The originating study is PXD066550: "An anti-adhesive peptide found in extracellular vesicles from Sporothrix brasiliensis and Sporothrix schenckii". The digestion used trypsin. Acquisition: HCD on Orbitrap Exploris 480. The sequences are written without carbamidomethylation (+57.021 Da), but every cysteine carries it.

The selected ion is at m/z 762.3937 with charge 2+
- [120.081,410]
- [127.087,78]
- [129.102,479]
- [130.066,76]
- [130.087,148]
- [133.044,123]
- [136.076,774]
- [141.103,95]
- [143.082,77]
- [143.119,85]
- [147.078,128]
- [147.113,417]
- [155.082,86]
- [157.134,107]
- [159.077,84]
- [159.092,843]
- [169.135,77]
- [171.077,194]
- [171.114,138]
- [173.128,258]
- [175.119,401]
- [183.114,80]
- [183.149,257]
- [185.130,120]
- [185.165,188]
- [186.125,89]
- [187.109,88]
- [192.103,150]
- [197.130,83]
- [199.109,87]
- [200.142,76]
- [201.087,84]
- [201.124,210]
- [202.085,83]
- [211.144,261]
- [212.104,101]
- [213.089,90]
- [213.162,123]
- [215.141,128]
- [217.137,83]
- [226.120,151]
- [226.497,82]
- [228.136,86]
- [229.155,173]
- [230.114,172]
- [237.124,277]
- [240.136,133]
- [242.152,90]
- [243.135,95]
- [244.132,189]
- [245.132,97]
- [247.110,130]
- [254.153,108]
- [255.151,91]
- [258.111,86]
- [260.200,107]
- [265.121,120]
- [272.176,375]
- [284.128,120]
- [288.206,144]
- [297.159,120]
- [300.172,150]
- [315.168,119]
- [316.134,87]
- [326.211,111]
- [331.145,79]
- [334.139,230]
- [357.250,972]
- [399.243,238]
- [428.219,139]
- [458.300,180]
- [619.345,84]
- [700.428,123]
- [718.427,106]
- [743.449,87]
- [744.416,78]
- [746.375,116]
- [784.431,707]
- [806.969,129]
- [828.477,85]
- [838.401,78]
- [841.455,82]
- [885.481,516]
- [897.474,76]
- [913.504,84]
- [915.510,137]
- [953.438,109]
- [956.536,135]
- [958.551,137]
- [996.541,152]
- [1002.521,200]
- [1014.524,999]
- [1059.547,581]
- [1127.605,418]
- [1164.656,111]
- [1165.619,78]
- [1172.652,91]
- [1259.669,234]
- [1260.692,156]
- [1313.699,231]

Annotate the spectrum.
y1 +R 175.119; y2 +L 288.206; y6 828.477; y7 +S 915.510; y8 +S 1002.521; y9 +G 1059.547; y10 +L 1172.652; y11 +S 1259.669; b2 +YT 265.121; y7-H2O 897.474; b2-H2O 247.110; b3-H2O 334.139; a2 237.124; imm. Y 136.076

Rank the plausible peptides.
YTSLGSSYYTILR
Estimated probability: 99%
Next best: none in contention

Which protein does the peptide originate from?
Mitochondrial carrier protein (SEUCBS140593_007470, A0ABP0CG99, Sporothrix eucalyptigena), residues 55 to 67 (shared; other genes: 1).

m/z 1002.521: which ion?
Peak at m/z 1002.521, assigned y8: the last 8 residues (SSYYTILR), charge 1+.